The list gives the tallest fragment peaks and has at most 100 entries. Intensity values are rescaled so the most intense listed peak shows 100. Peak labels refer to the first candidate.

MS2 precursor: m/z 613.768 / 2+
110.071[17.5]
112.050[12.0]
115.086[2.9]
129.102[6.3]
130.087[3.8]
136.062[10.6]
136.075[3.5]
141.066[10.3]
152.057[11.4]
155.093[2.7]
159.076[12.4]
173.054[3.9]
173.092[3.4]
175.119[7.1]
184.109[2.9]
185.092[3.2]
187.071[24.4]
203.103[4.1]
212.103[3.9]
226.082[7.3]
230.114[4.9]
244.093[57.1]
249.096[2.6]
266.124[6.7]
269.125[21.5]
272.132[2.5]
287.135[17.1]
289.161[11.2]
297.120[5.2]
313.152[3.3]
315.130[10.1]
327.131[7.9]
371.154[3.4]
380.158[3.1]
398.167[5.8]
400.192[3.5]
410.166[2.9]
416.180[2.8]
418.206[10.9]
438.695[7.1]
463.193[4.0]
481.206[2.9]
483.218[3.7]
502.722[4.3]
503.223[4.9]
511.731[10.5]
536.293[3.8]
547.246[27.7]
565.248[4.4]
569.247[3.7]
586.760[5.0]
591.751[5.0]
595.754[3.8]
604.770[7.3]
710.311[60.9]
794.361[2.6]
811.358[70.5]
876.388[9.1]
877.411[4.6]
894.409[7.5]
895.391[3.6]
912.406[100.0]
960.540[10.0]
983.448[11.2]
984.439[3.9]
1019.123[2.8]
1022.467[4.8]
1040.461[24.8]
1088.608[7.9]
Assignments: immonium Y at 136.075; a2 at 159.076; internal-DG at 173.054; internal-AT at 173.092; y1 at 175.119; internal-TT-H2O at 185.092; b2 at 187.071; internal-TT at 203.103; internal-GAT-H2O at 212.103; b3-H2O at 226.082; internal-GAT at 230.114; b3 at 244.093; y2-NH3 at 272.132; a4 at 287.135; y2 at 289.161; b4-H2O at 297.120; b4 at 315.130; b5-H2O at 398.167; y3-H2O at 400.192; b5 at 416.180; y3 at 418.206; y8-H2O^2 at 483.218; y9-H2O^2 at 511.731; y4 at 547.246; y10-H2O^2 at 569.247; y5 at 710.311; y6 at 811.358; y7 at 912.406; y8 at 983.448; y9 at 1040.461
Best hit: ADGATTYEENR (confidence 0.99)
Protein: Sphingosine kinase 2 (Sphk2, Q9JIA7) | Position in protein: 102-112 | Taxon: Mus musculus

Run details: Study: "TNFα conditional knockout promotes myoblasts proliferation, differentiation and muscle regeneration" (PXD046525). Species: Mus musculus. Conditions of this sample: material: primary myoblasts; genotype: floxed control (Tnf flox); time: 2 days differentiation; extract: cytoplasmic protein fraction. Enzyme: trypsin. Acquisition details: instrument Orbitrap Exploris 480, fragmentation HCD.